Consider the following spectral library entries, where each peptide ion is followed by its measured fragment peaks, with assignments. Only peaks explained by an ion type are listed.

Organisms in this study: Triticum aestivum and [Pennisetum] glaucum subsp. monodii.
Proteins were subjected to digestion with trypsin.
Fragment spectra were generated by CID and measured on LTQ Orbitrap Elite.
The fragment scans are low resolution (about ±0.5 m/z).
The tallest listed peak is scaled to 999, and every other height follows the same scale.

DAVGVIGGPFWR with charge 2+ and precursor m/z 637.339
- moz:325.23 | intensity:49 | label:b4-H2O
- moz:343.27 | intensity:150 | label:b4
- moz:361.31 | intensity:75 | label:y2
- moz:442.28 | intensity:369 | label:b5
- moz:443.38 | intensity:53 | label:b5 M+1
- moz:544.57 | intensity:133 | label:y10²⁺
- moz:555.50 | intensity:248 | label:b6
- moz:556.34 | intensity:69 | label:b6 M+1
- moz:584.46 | intensity:116 | label:a7
- moz:605.40 | intensity:209 | label:y4
- moz:612.56 | intensity:42 | label:b7
- moz:662.47 | intensity:414 | label:y5
- moz:663.49 | intensity:152 | label:y5 M+1
- moz:669.49 | intensity:100 | label:b8
- moz:719.45 | intensity:999 | label:y6
- moz:720.48 | intensity:312 | label:y6 M+1
- moz:832.49 | intensity:924 | label:y7
- moz:833.48 | intensity:231 | label:y7 M+1
- moz:931.54 | intensity:51 | label:y8
- moz:988.51 | intensity:170 | label:y9
- moz:989.70 | intensity:127 | label:y9 M+1
ID confidence: 99%

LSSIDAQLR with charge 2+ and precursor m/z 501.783
- moz:172.97 | intensity:110 | label:a2
- moz:174.99 | intensity:128 | label:y1
- moz:200.99 | intensity:120 | label:b2
- moz:270.02 | intensity:173 | label:b3-H2O or y2-H2O
- moz:288.09 | intensity:147 | label:b3 or y2
- moz:383.23 | intensity:128 | label:b4-H2O
- moz:392.79 | intensity:999 | label:y7-H2O²⁺
- moz:401.74 | intensity:96 | label:y7²⁺
- moz:416.29 | intensity:123 | label:y3
- moz:516.37 | intensity:47 | label:b5
- moz:602.36 | intensity:889 | label:y5
- moz:603.35 | intensity:267 | label:y5 M+1
- moz:715.51 | intensity:203 | label:y6 or b7
- moz:802.50 | intensity:634 | label:y7
- moz:803.46 | intensity:196 | label:y7 M+1
- moz:889.48 | intensity:118 | label:y8
ID confidence: 99%

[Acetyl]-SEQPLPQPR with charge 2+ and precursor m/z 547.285
- moz:272.18 | intensity:108 | label:y2
- moz:369.14 | intensity:74 | label:b3-H2O
- moz:387.17 | intensity:92 | label:b3
- moz:400.26 | intensity:29 | label:y3
- moz:484.34 | intensity:98 | label:b4
- moz:485.53 | intensity:35 | label:b4 M+1
- moz:497.32 | intensity:393 | label:y4
- moz:498.28 | intensity:60 | label:y4 M+1
- moz:579.34 | intensity:24 | label:b5-H2O
- moz:707.54 | intensity:999 | label:y6
- moz:708.51 | intensity:218 | label:y6 M+1
- moz:822.51 | intensity:36 | label:b7
ID confidence: 99%

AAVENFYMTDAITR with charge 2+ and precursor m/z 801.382
- moz:389.26 | intensity:108 | label:y3
- moz:460.29 | intensity:99 | label:y4
- moz:550.36 | intensity:74 | label:y9-H2O²⁺
- moz:575.32 | intensity:207 | label:y5
- moz:576.44 | intensity:76 | label:y5 M+1
- moz:614.36 | intensity:83 | label:b6-H2O
- moz:676.38 | intensity:466 | label:y6
- moz:677.43 | intensity:172 | label:y6 M+1
- moz:730.33 | intensity:73 | label:y12²⁺
- moz:807.46 | intensity:351 | label:y7
- moz:808.42 | intensity:174 | label:y7 M+1
- moz:909.34 | intensity:98 | label:b8-NH3
- moz:926.40 | intensity:81 | label:b8
- moz:970.54 | intensity:999 | label:y8
- moz:971.52 | intensity:471 | label:y8 M+1
- moz:1010.53 | intensity:97 | label:b9-NH3
- moz:1117.57 | intensity:235 | label:y9
- moz:1118.58 | intensity:148 | label:y9 M+1
- moz:1231.57 | intensity:224 | label:y10
- moz:1232.59 | intensity:159 | label:y10 M+1
ID confidence: 99%